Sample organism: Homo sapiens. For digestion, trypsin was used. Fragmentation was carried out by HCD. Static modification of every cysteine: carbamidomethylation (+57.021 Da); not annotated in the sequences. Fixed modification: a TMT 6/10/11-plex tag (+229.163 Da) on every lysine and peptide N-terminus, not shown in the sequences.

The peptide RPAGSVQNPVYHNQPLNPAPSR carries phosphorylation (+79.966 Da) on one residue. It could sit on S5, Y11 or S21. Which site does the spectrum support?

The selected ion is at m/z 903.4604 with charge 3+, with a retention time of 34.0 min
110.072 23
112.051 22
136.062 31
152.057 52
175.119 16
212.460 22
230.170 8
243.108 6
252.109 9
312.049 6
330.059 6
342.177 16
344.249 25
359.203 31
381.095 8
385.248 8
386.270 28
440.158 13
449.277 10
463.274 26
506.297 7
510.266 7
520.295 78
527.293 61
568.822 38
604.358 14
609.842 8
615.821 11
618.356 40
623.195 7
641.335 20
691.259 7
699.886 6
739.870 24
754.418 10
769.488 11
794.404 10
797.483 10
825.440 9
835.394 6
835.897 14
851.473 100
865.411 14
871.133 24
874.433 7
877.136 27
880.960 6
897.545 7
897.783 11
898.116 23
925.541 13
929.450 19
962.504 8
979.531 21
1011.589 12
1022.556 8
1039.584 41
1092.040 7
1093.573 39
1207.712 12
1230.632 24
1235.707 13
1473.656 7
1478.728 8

The position is Y11, as in RPAGSVQNPVY(+79.97)HNQPLNPAPSR. The fragment evidence, b8 2+ at 520.295, b10 2+ at 618.356 and b8 at 1039.584, agrees with Y11 but not with S5. Compatible with y5 at 527.293, y8 at 851.473 and y10 at 1093.573: Y11. Not compatible: S21.

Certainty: confident
Fragment matches:
175.119 → y1
359.203 → y3
527.293 → y5
641.335 → y6
754.418 → y7
851.473 → y8
979.531 → y9
1093.573 → y10
1230.632 → y11
615.821 → y11 2+
1473.656 → y12
835.394 → y14 2+
386.270 → b1
797.483 → b6
925.541 → b7
463.274 → b7 2+
1039.584 → b8
520.295 → b8 2+
568.822 → b9 2+
1235.707 → b10
618.356 → b10 2+
1478.728 → b11
739.870 → b11 2+
929.450 → b14 2+
342.177 → y3-NH3
510.266 → y5-NH3
962.504 → y9-NH3
1022.556 → b8-NH3
609.842 → b10-NH3 2+
769.488 → a6
897.545 → a7
1011.589 → a8
1207.712 → a10
897.783 → p-NH3 3+
243.108 → internal QN
252.109 → internal HN
381.095 → internal Y(+79.97)H
440.158 → internal PVY(+79.97)
623.195 → internal Y(+79.97)HNQ
691.259 → internal PVY(+79.97)HN
110.072 → Imm-H
230.170 → tag ion
898.116 → p-NH3 3+ M+1